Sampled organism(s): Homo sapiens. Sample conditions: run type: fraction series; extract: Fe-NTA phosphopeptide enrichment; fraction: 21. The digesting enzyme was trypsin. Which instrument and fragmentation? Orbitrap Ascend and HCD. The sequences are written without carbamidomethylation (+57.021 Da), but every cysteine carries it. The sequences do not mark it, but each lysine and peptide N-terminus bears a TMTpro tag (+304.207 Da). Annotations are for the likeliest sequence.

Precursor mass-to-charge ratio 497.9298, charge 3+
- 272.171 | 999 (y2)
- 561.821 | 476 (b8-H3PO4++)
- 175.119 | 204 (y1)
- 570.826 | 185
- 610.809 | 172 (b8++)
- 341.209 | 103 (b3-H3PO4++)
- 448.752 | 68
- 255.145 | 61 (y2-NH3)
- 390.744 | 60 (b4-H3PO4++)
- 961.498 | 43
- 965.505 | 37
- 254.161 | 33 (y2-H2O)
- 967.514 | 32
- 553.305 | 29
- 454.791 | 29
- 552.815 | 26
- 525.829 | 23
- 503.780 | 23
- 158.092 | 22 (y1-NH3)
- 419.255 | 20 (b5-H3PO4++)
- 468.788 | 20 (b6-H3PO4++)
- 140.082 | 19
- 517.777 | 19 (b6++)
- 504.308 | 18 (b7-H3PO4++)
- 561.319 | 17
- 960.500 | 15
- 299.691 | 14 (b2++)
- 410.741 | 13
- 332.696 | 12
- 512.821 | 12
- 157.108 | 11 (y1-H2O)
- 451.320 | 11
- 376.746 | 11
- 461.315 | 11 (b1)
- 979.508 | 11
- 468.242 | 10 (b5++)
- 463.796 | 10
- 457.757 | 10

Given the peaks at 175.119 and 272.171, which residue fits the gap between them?
The residue matching the gap of 97.052 is proline (P), residue mass 97.053.

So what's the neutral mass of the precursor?
From (m/z − 1.00728) × 3 we get 1490.768 Da.

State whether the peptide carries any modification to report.
Yes. Modification list: phosphorylation on T3.

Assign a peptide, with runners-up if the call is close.
* RHT(ph)VGVADPR, probability 99%